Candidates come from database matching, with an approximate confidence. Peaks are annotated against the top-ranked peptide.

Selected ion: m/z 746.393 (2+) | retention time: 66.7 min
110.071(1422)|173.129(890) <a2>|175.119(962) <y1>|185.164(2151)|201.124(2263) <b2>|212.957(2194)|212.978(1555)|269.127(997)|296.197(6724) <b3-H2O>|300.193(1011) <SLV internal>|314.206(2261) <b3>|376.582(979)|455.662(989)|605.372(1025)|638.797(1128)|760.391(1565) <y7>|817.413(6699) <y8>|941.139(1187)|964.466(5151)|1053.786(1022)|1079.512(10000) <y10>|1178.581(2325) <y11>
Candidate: LSLVDFGSQEAVAR (0.99)
Modified residues: none
Elemental formula: C65H106N18O22
Theoretical neutral mass: 1490.7729 Da
Bond coverage: 6 of 13
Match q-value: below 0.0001
Organism: Bos taurus
Precursor neutral mass: 1490.771 Da
Residues the ladder does not order: L1-S2, D5-F6, S8-A13

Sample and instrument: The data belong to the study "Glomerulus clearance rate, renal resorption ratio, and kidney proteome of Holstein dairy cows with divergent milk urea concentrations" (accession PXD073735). Species sampled: Bos taurus. Recorded for this sample: strain: German Holstein; material: kidney cortex and medulla; medium: total mixed ration, 15% crude protein. Digestion enzyme: trypsin. Spectra were acquired on Q Exactive HF.